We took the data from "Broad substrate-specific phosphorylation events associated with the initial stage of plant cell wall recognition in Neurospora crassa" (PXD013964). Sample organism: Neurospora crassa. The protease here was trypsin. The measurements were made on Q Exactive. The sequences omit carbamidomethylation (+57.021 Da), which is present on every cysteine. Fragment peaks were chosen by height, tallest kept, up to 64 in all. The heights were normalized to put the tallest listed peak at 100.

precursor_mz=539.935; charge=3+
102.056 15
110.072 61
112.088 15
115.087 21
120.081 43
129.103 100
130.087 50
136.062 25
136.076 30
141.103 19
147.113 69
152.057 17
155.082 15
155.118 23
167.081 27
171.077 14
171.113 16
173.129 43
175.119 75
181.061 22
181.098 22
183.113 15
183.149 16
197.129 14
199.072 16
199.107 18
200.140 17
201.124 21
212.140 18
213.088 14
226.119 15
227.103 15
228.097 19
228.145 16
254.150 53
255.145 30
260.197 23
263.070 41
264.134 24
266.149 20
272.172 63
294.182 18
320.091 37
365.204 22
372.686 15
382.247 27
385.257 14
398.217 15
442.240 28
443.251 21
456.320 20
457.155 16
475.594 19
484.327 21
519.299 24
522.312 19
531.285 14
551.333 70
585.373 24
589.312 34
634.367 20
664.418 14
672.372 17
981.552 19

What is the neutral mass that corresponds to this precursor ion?
1616.783 Da, from (m/z − 1.00728) × 3.

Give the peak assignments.
175.119 y1 +R | 272.172 y2 +P | 385.257 y3 +I | 484.327 y4 +V | 585.373 y5 +T | 200.140 b2 +KA | 255.145 y2-17 | 664.418 y6-18 | 183.113 b2-17 | 382.247 b4-98 | 102.056 Imm-E | 112.088 Imm-R-17

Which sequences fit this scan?
#1 KAS(ph)LPEDDPTVIPR (high)

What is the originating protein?
Uncharacterized protein (NCU01274, Q7S7B8), residues 161 to 174.

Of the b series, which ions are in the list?
b2.

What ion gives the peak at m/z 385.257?
The ion y3 gives the peak at m/z 385.257; it corresponds to the last 3 residues (IPR), charge 1+.